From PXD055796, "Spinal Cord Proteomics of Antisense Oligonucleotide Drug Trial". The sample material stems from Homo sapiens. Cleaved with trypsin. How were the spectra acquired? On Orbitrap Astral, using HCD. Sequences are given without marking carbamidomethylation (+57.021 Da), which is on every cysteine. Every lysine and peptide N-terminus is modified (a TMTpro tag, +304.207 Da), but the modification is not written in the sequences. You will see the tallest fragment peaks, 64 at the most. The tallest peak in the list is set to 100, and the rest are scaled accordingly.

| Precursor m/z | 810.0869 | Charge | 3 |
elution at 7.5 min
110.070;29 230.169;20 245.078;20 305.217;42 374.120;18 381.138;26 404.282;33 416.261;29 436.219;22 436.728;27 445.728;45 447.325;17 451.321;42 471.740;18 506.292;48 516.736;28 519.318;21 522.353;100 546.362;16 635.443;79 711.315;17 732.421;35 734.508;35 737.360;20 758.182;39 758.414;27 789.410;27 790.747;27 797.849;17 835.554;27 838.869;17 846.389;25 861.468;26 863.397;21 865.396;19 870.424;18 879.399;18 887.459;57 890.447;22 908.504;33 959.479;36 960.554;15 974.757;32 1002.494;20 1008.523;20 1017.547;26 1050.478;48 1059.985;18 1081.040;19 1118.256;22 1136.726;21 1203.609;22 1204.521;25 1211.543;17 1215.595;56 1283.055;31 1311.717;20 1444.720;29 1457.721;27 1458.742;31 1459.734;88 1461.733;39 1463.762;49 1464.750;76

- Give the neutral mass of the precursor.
  Computed: 2427.239 Da. Method: (m/z − 1.00728) × 3.

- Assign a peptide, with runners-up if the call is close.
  {"NSPADTCVEEDATVLAK": "confident"}

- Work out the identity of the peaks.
  374.120 int(EED)
451.321 y1
506.292 b2
522.353 y2
635.443 y3
734.508 y4
789.410 b5
835.554 y5
890.447 b6
1050.478 b7
Probably mixed in: VNVDEVGGEALGR, charge 2, m/z 809.94; its peaks: y4 416.261, b4 732.421, y8 758.414, b5 861.468, y9 887.459, b7 1017.547, b9 1203.609, y12 1215.595